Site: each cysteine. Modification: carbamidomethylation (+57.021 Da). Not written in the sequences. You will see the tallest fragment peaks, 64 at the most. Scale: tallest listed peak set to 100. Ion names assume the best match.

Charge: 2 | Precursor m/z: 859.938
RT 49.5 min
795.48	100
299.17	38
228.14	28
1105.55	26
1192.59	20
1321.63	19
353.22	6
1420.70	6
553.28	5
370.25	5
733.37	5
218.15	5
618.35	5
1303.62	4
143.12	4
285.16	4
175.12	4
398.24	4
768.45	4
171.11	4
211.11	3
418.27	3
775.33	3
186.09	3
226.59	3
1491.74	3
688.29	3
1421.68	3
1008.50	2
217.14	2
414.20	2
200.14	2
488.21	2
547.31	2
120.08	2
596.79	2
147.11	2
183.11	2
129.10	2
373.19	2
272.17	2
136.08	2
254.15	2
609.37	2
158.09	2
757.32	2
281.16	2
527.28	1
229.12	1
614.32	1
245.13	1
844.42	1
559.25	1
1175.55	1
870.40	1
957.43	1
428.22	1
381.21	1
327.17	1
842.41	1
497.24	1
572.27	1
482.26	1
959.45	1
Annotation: 147.11 is y1 +K, 218.15 is y2 +A, 418.27 is y4 +SI, 547.31 is y5 +E, 618.35 is y6 +A, 733.37 is y7 +D, 1008.50 is y9 +FQ, 1105.55 is y10 +P, 553.28 is y10++, 1192.59 is y11 +S, 596.79 is y11++, 1321.63 is y12 +Q(+0.98), 1420.70 is y13 +V, 1491.74 is y14 +A, 228.14 is b2 +LN, 299.17 is b3 +A, 398.24 is b4 +V, 614.32 is b6 +Q(+0.98)S, 129.10 is y1-H2O, 1303.62 is y12-H2O, 211.11 is b2-NH3, 281.16 is b3-H2O, 381.21 is b4-NH3, 200.14 is a2, 370.25 is a4, 143.12 is internal-AV-CO, 158.09 is internal-NA-CO, 171.11 is internal-AV, 186.09 is internal-NA, 229.12 is internal-VQ(+0.98), 285.16 is internal-NAV, 373.19 is internal-PFQ, 414.20 is internal-NAVQ(+0.98), 488.21 is internal-PFQD, 559.25 is internal-PFQDA, 688.29 is internal-PFQDAE, 120.08 is immonium F
Peptide: LNAVQ(+0.98)SPFQDAESIAK, probability 99%
Modified residues: deamidation on Q5
Elemental formula: C75H119N19O27
Calculated monoisotopic mass: 1717.8523 Da
Intensity explained: 60%
Observed mass: 1717.861 Da

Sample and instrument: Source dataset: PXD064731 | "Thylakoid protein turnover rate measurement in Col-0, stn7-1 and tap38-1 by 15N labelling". The sample was prepared from Arabidopsis thaliana. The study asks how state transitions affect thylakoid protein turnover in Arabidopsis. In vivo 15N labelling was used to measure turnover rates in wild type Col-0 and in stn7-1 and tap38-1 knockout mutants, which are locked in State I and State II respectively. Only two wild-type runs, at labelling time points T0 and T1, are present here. The sample: strain: Col-0; genotype: wild type; treatment: 15N metabolic labelling. Digestion enzyme: trypsin. Fragmentation was carried out by HCD, with Orbitrap Exploris 240 as the instrument.